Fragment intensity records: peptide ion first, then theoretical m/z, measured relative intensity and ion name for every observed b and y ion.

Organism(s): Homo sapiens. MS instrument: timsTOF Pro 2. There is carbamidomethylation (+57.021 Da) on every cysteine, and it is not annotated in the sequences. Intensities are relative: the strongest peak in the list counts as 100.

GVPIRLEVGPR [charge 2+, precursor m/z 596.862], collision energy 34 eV
#1 367.2340:44 b4
#2 428.2616:97 y4
#3 523.3351:85 b5
#4 557.3042:56 y5
#5 636.4191:30 b6
#6 670.3882:32 y6
#7 765.4617:91 b7
#8 864.5302:100 b8
#9 921.5516:35 b9
#10 939.5734:33 y8
#11 1018.6044:18 b10
#12 1036.6262:15 y9

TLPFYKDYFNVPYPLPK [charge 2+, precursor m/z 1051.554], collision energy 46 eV
#1 244.1656:67 y2
#2 454.3024:100 y4
#3 459.2602:39 b4
#4 617.3657:36 y5
#5 622.3235:49 b5
#6 714.4185:75 y6
#7 750.4185:79 b6
#8 813.4869:31 y7
#9 927.5298:34 y8
#10 1028.5088:15 b8
#11 1074.5983:19 y9
#12 1175.5771:15 b9
#13 1237.6616:16 y10
#14 1289.6201:15 b10
#15 1352.6885:37 y11
#16 1388.6885:96 b11
#17 1480.7834:22 y12
#18 1648.8046:36 b13

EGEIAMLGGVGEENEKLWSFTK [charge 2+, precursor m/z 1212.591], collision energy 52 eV
#1 395.2289:48 y3
#2 429.1980:55 b4
#3 500.2351:62 b5
#4 631.2756:18 b6
#5 668.3402:100 y5
#6 744.3597:39 b7
#7 781.4243:100 y6
#8 909.5193:71 y7
#9 957.4710:39 b10
#10 1038.5619:70 y8
#11 1143.5350:88 b12
#12 1152.6047:20 y9
#13 1281.6473:96 y10
#14 1410.6899:20 y11
#15 1467.7114:84 y12
#16 1680.8228:79 y15

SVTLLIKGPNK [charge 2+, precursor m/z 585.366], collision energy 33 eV
#1 288.1554:36 b3
#2 358.2085:40 y3
#3 401.2395:31 b4
#4 415.2299:31 y4
#5 543.3250:100 y5
#6 656.4090:42 y6
#7 769.4930:27 y7
#8 882.5771:7 y8
#9 983.6248:7 y9
#10 1023.6197:34 b10

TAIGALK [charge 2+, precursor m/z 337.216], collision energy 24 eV
#1 260.1969:29 y2
#2 331.2340:45 y3
#3 388.2554:100 y4
#4 501.3395:96 y5
#5 572.3766:94 y6

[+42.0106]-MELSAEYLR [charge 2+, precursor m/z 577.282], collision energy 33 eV
#1 288.2030:16 y2
#2 303.1009:16 b2
#3 416.1850:18 b3
#4 451.2664:53 y3
#5 503.2170:26 b4
#6 580.3090:32 y4
#7 651.3461:42 y5
#8 738.3781:100 y6
#9 851.4622:37 y7
#10 980.5048:9 y8

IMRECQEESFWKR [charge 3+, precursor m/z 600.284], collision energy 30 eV
#1 362.2005:41 y5²⁺
#2 401.2329:12 b3
#3 474.2073:81 b7²⁺
#4 489.2932:94 y3
#5 530.2755:34 b4
#6 538.7286:100 b8²⁺
#7 636.3616:39 y4
#8 690.3062:47 b5
#9 699.8090:35 y10²⁺
#10 723.3937:44 y5
#11 818.3647:30 b6
#12 843.3798:33 y12²⁺
#13 852.4363:67 y6
#14 947.4073:34 b7
#15 1076.4500:25 b8

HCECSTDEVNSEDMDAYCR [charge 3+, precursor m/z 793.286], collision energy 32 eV
#1 294.0887:18 b4²⁺
#2 298.0968:36 b2
#3 335.1496:68 y2
#4 337.6047:26 b5²⁺
#5 388.1285:29 b6²⁺
#6 408.1624:35 y6²⁺
#7 427.1394:10 b3
#8 445.6420:10 b7²⁺
#9 465.6758:39 y7²⁺
#10 498.2129:100 y3
#11 510.1633:94 b8²⁺
#12 530.1971:20 y8²⁺
#13 559.6975:35 b9²⁺
#14 569.2501:90 y4
#15 573.7131:20 y9²⁺
#16 587.1701:22 b4
#17 616.7190:18 b10²⁺
#18 630.7346:34 y10²⁺
#19 660.2350:66 b11²⁺
#20 674.2021:13 b5
#21 680.2688:20 y11²⁺
#22 684.2770:91 y5
#23 724.7563:31 b12²⁺
#24 744.7901:31 y12²⁺
#25 775.2498:40 b6
#26 782.2698:16 b13²⁺
#27 815.3174:26 y6
#28 847.7900:36 b14²⁺
#29 890.2767:41 b7
#30 930.3444:85 y7
#31 940.8220:10 b16²⁺
#32 1019.3193:94 b8
#33 1022.3537:18 b17²⁺
#34 1059.3870:37 y8
#35 1102.3690:5 b18²⁺
#36 1118.3877:63 b9
#37 1146.4191:41 y9
#38 1232.4307:34 b10
#39 1260.4619:77 y10
#40 1319.4626:20 b11
#41 1359.5304:12 y11
#42 1448.5052:4 b12
#43 1488.5730:11 y12
#44 1563.5322:4 b13